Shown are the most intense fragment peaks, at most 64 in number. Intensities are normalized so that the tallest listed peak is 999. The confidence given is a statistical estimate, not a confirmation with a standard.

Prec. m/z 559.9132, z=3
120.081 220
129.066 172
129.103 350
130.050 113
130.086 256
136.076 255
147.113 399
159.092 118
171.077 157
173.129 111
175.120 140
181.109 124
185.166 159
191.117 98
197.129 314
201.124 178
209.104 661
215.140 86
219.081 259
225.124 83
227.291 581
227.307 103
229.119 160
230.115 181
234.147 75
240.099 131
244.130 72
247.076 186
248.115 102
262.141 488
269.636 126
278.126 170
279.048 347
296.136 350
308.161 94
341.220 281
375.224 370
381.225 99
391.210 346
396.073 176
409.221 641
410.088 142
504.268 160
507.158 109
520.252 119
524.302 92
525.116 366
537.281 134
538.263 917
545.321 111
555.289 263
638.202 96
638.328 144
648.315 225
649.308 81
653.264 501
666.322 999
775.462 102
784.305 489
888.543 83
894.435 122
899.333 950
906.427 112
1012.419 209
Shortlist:
1) HASIEQIDMC[Methylthio]EIDK (high, 99%)
Formula: C68H112N18O25S3; Theoretical neutral mass: 1676.7208 Da; Error: -1.8 ppm; Bonds covered: 12 of 13; Neutral mass: 1676.718 Da; Residues the ladder does not order: H1-A2
Peak annotations:
mz,ion
129.103,y1-H2O
130.086,y1-NH3
147.113,y1
173.129,internal-SI-CO
181.109,a2
201.124,internal-SI
209.104,b2
219.081,internal-DM-CO
229.119,internal-ID
244.130,y2-H2O
247.076,internal-DM
262.141,y2
269.636,b5++
278.126,b3-H2O
279.048,internal-C[Methylthio]E
296.136,b3
375.224,y3
381.225,a4
391.210,b4-H2O
396.073,internal-DMC[Methylthio]
409.221,b4
410.088,internal-MC[Methylthio]E
504.268,y4
507.158,internal-C[Methylthio]EID
520.252,b5-H2O
525.116,internal-DMC[Methylthio]E
538.263,b5
638.328,a6
648.315,b6-H2O
653.264,y5
666.322,b6
784.305,y6
894.435,b8
899.333,y7
1012.419,y8

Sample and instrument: Species sampled: Arabidopsis thaliana. The sample: strain: Col-0; material: seedlings, 7-day-old; extract: streptavidin pull-down of biotinylated proteins, on-bead trypsin digest. Enzyme used for proteolysis: trypsin. These are HCD spectra acquired on Orbitrap Exploris 480.